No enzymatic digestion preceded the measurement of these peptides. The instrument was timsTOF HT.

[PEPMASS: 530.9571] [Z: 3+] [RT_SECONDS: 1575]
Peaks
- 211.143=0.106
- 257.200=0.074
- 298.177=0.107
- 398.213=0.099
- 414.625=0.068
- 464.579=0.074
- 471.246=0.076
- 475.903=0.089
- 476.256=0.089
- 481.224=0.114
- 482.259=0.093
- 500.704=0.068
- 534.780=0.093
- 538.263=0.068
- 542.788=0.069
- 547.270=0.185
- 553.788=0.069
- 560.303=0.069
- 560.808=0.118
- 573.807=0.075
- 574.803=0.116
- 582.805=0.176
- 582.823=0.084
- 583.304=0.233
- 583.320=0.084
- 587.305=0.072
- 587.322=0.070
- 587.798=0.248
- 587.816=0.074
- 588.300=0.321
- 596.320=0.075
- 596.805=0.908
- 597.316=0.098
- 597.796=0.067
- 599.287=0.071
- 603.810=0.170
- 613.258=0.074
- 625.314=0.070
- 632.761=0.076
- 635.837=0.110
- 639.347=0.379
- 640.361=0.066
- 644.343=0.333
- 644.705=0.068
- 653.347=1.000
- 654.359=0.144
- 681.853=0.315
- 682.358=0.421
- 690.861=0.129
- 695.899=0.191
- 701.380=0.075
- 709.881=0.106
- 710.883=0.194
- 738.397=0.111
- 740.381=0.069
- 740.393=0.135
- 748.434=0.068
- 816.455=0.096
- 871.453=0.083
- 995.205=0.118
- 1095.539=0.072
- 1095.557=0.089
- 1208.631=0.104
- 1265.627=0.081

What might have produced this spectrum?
{"IPSYKWKTDSVIGP": "near certain"}

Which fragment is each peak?
| m/z | ion |
|---|---|
| 653.347 | b11(2+) |
| 682.358 | y12-17(2+) |
| 644.343 | b11-18(2+) |
| 681.853 | y12-18(2+) |
| 603.810 | b10(2+) |
| 690.861 | y12(2+) |
| 738.397 | b13(2+) |
| 298.177 | b3 |
| 211.143 | b2 |
| 709.881 | b12(2+) |
| 816.455 | y8 |
| 701.380 | b12-17(2+) |
| 587.305 | y6 |
| 560.303 | b9(2+) |

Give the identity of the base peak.
m/z 653.347 is identified as b11(2+), representing the first 11 residues (IPSYKWKTDSV), charge 2+.

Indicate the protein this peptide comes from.
CUB and zona pellucida-like domain-containing protein 1 (Cuzd1, P70412), residues 524 to 537.

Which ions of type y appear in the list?
y6, y8 and y12.

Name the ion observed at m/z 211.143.
m/z 211.143: b2, the first 2 residues (IP), charge 1+.